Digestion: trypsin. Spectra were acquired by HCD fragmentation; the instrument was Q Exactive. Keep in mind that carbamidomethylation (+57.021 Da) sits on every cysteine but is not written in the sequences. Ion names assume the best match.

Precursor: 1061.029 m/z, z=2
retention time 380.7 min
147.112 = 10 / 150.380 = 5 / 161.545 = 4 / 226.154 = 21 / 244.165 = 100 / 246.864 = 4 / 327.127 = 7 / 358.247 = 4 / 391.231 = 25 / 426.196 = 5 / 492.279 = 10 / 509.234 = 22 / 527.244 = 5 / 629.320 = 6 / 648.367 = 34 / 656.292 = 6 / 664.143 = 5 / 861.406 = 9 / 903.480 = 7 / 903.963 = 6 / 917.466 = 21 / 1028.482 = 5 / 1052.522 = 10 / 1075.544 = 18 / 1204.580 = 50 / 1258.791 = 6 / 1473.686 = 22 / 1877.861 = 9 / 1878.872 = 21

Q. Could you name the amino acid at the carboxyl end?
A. K = lysine.

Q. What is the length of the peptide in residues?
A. 19 residues in total.

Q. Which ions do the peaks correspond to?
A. {"147.112": "y1", "226.154": "y2-H2O", "244.165": "y2", "327.127": "int(PGDG)", "391.231": "y3", "426.196": "int(PGDGV)", "492.279": "y4", "527.244": "int(PGDGVT)", "648.367": "y6", "861.406": "b7", "903.480": "y16++", "917.466": "y9", "1028.482": "y10-H2O", "1052.522": "precursor-NH3++", "1075.544": "b9", "1204.580": "b10", "1473.686": "b13", "1877.861": "b17"}

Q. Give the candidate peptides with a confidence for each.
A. (ac)-SGEFRIETIEPGDGVTFPK (near certain)